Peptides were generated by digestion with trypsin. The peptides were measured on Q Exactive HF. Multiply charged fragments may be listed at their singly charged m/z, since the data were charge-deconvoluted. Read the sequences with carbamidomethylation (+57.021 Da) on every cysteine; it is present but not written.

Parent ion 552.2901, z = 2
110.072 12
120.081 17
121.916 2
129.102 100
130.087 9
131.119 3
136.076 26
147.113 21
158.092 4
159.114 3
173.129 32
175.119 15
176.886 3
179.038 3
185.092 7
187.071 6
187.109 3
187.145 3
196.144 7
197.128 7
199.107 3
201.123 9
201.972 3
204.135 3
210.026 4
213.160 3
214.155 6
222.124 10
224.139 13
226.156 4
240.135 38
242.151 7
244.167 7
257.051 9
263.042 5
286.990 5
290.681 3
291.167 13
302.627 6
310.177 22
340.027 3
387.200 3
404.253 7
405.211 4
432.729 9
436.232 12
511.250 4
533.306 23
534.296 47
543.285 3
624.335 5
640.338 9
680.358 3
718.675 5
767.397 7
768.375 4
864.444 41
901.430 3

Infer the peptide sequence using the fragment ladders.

Precursor (2+) at m/z 552.2901: neutral mass 1102.566 Da.

Take water plus a proton (19.018) as the start and read the y series from the C-terminus:
y1 147.113: +128.095 = K
y2 204.135: +57.022 = G
y3 291.167: +87.032 = S
y4 404.253: +113.086 = L/I
y6 680.358: +276.105 = possibly E + F (order not shown)
y7 767.397: +87.039 = S
y8 864.444: +97.047 = P
Delta (MH+ - last y): 239.13 = a gap, left open

Combined: [gap 239.13]PS[gap 276.105]LSGK. These steps give only the mass of each gap. Each L may be isoleucine.

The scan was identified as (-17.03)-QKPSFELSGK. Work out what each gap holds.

239.13 Da is (-17.03)-QK, whose residues add up to 239.127.
276.105 Da is FE, whose residues add up to 276.111.
Its calculated mass is 1102.566 Da, and the precursor gives 1102.566.

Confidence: 99%
Ions assigned:
147.113: y1
204.135: y2
291.167: y3
404.253: y4
680.358: y6
767.397: y7
864.444: y8
432.729: y8^2
240.135: b2
129.102: y1-18
130.087: y1-17
187.109: y2-17
222.124: b2-18
543.285: prec-18^2
120.081: immonium F